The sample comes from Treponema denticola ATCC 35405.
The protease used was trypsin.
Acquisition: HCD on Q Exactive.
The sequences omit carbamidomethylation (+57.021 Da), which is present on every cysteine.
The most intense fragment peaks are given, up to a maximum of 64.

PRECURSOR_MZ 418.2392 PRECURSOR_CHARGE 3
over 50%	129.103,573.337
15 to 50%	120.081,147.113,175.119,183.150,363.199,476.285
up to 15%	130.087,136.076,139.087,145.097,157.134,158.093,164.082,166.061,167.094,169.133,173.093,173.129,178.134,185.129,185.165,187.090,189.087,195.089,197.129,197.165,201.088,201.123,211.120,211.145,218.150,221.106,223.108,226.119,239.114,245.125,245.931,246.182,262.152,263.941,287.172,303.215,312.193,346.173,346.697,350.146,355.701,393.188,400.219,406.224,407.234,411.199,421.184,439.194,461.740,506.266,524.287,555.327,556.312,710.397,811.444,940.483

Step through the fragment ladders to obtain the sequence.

In neutral form, the 3+ precursor at m/z 418.2392 has a mass of 1251.696 Da.

y series | from C-terminus | start H2O + H+ (19.018):
y1 175.119: +156.101 = R
y2 262.152: +87.033 = S
y3 363.199: +101.047 = T
y4 476.285: +113.086 = L/I
y5 573.337: +97.052 = P
y6 710.397: +137.060 = H
y7 811.444: +101.047 = T
y8 940.483: +129.039 = E
From the last y ion to the whole peptide (MH+): 312.22 = tentatively R + R

That gives <312.22>ETHPLTSR; these steps do not settle the rest. Each L may be isoleucine.

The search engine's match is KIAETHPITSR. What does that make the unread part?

312.22: KIA, 312.216 by calculation
Total: 1251.694 Da calculated, 1251.696 Da from the precursor.

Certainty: 99%
Fragment ions:
m/z 573.337: y5
m/z 175.119: y1
m/z 363.199: y3
m/z 476.285: y4
m/z 183.150: int PI-28
m/z 239.114: int TH
m/z 185.129: int IA
m/z 710.397: y6
m/z 287.172: y5(2+)
m/z 211.120: int TH-28
m/z 506.266: y9(2+)
m/z 157.134: int IA-28
m/z 201.088: int AE
m/z 355.701: y6(2+)
m/z 811.444: y7
m/z 158.093: y1-17
m/z 556.312: y5-17
m/z 211.145: int PI
m/z 173.093: int AE-28
m/z 346.173: y3-17
m/z 346.697: y6-18(2+)
m/z 439.194: int AETH
m/z 940.483: y8
m/z 555.327: y5-18
m/z 245.125: y2-17
m/z 312.193: int PIT
m/z 262.152: y2
m/z 221.106: int TH-18
m/z 406.224: y7(2+)
m/z 461.740: y8-18(2+)
m/z 189.087: int TS